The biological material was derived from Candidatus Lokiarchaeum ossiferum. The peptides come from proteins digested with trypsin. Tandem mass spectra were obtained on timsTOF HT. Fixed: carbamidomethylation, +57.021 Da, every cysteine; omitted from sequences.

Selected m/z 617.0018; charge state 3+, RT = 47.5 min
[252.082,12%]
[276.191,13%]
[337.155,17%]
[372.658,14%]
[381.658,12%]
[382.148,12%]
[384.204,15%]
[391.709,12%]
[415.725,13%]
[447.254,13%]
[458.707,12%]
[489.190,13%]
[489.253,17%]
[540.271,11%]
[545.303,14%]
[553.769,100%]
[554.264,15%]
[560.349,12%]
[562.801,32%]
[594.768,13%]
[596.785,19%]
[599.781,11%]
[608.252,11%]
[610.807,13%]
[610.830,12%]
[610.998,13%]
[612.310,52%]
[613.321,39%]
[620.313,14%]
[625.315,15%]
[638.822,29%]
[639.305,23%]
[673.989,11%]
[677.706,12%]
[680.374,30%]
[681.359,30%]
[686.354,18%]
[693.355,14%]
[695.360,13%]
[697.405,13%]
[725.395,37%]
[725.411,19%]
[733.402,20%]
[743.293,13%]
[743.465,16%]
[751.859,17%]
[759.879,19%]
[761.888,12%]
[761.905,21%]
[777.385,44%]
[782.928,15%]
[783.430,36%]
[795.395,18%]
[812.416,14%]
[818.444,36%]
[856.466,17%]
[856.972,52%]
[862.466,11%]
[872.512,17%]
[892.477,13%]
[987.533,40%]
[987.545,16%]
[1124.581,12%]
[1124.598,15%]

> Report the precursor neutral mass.
1847.984 Da, the result of (m/z minus 1.00728) times 3.

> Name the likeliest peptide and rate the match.
HFVEVLHDEIGLEAIK, probability 0.99

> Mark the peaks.
743.47 (y7) | 872.51 (y8) | 987.53 (y9) | 1124.60 (y10) | 562.80 (y10 2+) | 733.40 (y13 2+) | 782.93 (y14 2+) | 856.47 (y15 2+) | 384.20 (b3) | 612.31 (b5) | 725.40 (b6) | 862.47 (b7) | 489.25 (b8 2+) | 553.77 (b9 2+) | 638.82 (b11 2+) | 695.36 (b12 2+) | 759.88 (b13 2+) | 795.40 (b14 2+) | 610.83 (y11-NH3 2+) | 686.35 (b12-H2O 2+) | 697.41 (a6) | 611.00 (p-H2O 3+)

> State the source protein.
H(2):CoB-CoM heterodisulfide,ferredoxin reductase subunit B (NEF87_003525, A0ABY6HV07), residues 126 to 141.